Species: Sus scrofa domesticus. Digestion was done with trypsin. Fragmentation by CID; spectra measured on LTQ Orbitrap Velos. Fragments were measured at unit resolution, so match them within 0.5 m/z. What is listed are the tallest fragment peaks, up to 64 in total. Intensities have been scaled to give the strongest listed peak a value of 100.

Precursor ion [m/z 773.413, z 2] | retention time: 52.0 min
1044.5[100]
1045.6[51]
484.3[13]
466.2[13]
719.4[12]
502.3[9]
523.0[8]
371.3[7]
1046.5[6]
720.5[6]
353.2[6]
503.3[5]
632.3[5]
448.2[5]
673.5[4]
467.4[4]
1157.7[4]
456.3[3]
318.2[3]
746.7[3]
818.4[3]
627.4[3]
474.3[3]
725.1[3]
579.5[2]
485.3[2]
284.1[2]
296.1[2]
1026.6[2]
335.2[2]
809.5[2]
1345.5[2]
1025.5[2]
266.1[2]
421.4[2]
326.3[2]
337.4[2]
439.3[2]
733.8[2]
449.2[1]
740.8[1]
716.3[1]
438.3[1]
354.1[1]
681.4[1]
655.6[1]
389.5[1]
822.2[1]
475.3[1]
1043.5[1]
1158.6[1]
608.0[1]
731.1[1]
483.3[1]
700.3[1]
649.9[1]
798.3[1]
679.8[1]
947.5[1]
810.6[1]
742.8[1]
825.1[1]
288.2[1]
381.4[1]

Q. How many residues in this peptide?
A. Residues: 14.

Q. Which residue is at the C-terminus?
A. Arginine [R].

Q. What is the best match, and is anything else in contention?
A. SISTLPEVSESQLR
Assignment confidence: near certain

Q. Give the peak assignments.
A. 1044.5 [y9]; 1045.6 [y9 isotope]; 484.3 [b5-H2O]; 719.4 [y6]; 502.3 [b5]; 523.0 [y9++]; 371.3 [b4-H2O]; 720.5 [y6 isotope]; 503.3 [y4]; 632.3 [y5]; 673.5 [y12++]; 1157.7 [y10]; 818.4 [y7]; 579.5 [y10++]; 1026.6 [y9-H2O]; 1158.6 [y10 isotope]

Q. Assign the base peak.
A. m/z 1044.5 is y9: the last 9 residues (PEVSESQLR), charge 1+.

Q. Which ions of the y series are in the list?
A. y4, y5, y6, y7, y9, y10 and y12.